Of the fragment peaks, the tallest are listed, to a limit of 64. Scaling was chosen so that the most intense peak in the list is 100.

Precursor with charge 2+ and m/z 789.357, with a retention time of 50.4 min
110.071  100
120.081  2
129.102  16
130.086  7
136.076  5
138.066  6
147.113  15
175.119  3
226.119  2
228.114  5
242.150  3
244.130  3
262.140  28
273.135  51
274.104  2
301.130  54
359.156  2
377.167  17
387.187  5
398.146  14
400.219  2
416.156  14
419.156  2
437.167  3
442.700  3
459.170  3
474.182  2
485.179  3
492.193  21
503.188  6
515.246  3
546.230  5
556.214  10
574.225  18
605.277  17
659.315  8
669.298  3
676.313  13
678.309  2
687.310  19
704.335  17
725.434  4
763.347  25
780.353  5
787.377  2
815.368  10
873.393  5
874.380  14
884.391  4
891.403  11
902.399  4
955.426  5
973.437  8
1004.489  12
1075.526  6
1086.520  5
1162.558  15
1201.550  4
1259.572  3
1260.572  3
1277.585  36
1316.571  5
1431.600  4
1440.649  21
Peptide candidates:
1. HYDSAIQSALDDDK, probability 99%
Modified residues: none; Formula: C66H100N18O27; Calculated monoisotopic mass: 1576.7005 Da; Cleavages seen: 13 of 13; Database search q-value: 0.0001; Organism: Dehalobacter restrictus; Measured neutral mass: 1576.699 Da; Residues the ladder does not order: none
Assignments:
110.071  100 "Imm-H"
120.081  2 "?"
129.102  16 "y1-H2O"
130.086  7 "y1-NH3"
136.076  5 "Imm-Y"
138.066  6 "?"
147.113  15 "y1"
175.119  3 "?"
226.119  2 "?"
228.114  5 "?"
242.150  3 "internal IQ"
244.130  3 "y2-H2O"
262.140  28 "y2"
273.135  51 "a2"
274.104  2 "internal DSA"
301.130  54 "b2"
359.156  2 "y3-H2O"
377.167  17 "y3"
387.187  5 "internal DSAI"
398.146  14 "b3-H2O"
400.219  2 "internal SAIQ"
416.156  14 "b3"
419.156  2 "?"
437.167  3 "internal YDSA"
442.700  3 "b8-H2O 2+"
459.170  3 "internal LDDD"
474.182  2 "y4-H2O"
485.179  3 "b4-H2O"
492.193  21 "y4"
503.188  6 "b4"
515.246  3 "?"
546.230  5 "a5"
556.214  10 "b5-H2O"
574.225  18 "b5"
605.277  17 "y5"
659.315  8 "a6"
669.298  3 "b6-H2O"
676.313  13 "y6"
678.309  2 "?"
687.310  19 "b6"
704.335  17 "?"
725.434  4 "?"
763.347  25 "y7"
780.353  5 "parent-H2O 2+"
787.377  2 "a7"
815.368  10 "b7"
873.393  5 "y8-H2O"
874.380  14 "y8-NH3"
884.391  4 "b8-H2O"
891.403  11 "y8"
902.399  4 "b8"
955.426  5 "b9-H2O"
973.437  8 "b9"
1004.489  12 "y9"
1075.526  6 "y10"
1086.520  5 "b10"
1162.558  15 "y11"
1201.550  4 "b11"
1259.572  3 "y12-H2O"
1260.572  3 "y12-H2O 13C"
1277.585  36 "y12"
1316.571  5 "b12"
1431.600  4 "b13"
1440.649  21 "y13"

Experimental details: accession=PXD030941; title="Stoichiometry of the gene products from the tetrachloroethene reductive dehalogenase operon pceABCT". Taxon: Dehalobacter restrictus. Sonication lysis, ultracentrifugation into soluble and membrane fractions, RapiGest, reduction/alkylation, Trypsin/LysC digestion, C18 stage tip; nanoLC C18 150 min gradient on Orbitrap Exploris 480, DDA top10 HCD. Digestion: trypsin. Precursors were fragmented using HCD; instrument: Orbitrap Exploris 480.